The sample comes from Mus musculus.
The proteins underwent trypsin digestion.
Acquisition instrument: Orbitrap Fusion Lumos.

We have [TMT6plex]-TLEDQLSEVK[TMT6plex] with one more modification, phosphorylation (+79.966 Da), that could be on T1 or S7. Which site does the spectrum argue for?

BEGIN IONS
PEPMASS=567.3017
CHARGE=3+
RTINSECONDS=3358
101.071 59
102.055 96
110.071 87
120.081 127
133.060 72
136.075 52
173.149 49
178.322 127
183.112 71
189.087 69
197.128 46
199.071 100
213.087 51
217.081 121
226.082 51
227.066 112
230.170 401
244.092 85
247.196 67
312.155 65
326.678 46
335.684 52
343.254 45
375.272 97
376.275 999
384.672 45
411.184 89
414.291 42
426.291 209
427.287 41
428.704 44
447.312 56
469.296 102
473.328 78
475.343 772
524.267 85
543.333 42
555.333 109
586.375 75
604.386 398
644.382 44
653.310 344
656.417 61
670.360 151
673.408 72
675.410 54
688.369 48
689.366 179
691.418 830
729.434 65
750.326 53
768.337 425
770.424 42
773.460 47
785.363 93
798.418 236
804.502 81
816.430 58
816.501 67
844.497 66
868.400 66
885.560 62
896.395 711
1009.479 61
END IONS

Modification site T1, peptide [TMT6plex]-T[Phospho]LEDQLSEVK[TMT6plex]. Looking at y4 at 691.418, b4 at 768.337 and b5 at 896.395, the match is with T1, not with S7.

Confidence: 99%
Fragment assignments: imm. Q (101.071), imm. E (102.055), int SE-CO (189.087), int SE-H2O (199.071), int SE (217.081), whole tag (230.170), int DQ (244.092), y1 (376.275), b1 (411.184), b2-H3PO4 (426.291), y2 (475.343), b2 (524.267), b3-H3PO4 (555.333), y3-H2O (586.375), y3 (604.386), b3 (653.310), b4-H3PO4 (670.360), y4-H2O (673.408), y4 (691.418), b4-H2O (750.326), b4 (768.337), b5-H3PO4 (798.418), y5 (804.502), a5 (868.400), b5 (896.395), b6 (1009.479)